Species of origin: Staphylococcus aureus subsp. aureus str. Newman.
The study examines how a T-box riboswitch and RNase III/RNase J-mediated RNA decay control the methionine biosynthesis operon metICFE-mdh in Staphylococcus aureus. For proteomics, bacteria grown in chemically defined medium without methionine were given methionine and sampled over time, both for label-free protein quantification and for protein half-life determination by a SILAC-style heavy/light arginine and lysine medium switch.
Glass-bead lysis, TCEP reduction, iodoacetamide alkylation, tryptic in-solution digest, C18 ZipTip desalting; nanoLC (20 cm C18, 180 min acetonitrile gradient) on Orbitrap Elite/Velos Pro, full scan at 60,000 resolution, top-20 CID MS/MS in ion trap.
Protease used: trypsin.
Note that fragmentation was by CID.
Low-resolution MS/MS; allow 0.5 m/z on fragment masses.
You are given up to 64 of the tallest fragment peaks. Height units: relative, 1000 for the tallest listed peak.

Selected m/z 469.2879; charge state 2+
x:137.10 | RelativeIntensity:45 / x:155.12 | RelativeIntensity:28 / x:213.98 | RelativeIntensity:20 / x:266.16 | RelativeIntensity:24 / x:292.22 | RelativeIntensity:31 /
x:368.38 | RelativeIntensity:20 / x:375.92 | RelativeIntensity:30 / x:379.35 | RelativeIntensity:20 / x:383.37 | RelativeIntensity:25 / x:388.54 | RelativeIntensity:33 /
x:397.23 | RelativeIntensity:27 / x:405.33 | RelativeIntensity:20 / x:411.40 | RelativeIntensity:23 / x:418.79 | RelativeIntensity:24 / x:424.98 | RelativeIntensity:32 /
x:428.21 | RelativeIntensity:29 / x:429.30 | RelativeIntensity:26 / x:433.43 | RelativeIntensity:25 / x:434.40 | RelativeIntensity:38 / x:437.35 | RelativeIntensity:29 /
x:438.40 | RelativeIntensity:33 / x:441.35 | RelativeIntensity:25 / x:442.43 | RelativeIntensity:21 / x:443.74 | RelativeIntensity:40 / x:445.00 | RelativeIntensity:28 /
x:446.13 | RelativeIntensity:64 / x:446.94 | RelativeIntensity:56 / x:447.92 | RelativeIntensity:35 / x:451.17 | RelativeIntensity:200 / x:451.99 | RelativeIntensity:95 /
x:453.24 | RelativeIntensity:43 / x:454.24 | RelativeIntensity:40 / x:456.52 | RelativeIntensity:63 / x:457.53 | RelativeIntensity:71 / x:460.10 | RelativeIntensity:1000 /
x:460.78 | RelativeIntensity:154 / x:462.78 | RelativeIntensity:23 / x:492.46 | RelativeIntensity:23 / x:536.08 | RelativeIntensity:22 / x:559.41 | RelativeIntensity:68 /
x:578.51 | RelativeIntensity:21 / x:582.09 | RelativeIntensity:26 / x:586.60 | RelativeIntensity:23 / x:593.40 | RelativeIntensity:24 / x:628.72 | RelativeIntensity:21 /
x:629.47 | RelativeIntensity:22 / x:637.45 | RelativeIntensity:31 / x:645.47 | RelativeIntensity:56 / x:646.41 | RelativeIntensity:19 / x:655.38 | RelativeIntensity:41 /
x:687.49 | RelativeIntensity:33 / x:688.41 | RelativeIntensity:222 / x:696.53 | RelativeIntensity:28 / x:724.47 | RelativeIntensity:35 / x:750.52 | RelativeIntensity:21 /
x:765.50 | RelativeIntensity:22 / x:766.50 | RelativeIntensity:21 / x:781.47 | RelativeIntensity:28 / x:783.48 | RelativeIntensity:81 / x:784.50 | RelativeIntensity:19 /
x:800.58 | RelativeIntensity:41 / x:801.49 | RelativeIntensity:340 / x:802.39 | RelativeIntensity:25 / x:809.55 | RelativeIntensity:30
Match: K(+8.01)LELYQK(+8.01)
Probability correct: 99%
Also possible: none
Modified residues: a heavy SILAC label on K1 and a heavy SILAC label on K7
Error: -0.3 ppm
Bonds covered: 6 of 6
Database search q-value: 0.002
Protein match: UPF0122 protein NWMN_1146 (NWMN_1146, A6QGD6)
Location: 72-78
Species: Staphylococcus aureus
Assignments:
y1-H2O	137.10
y1	155.12
y2-NH3	266.16
b3	379.35
parent-H2O^2	460.10
b4	492.46
y4	559.41
b5-H2O	637.45
b5	655.38
y5	688.41
b6-H2O	765.50
b6	783.48
y6	801.49
y6+i	802.39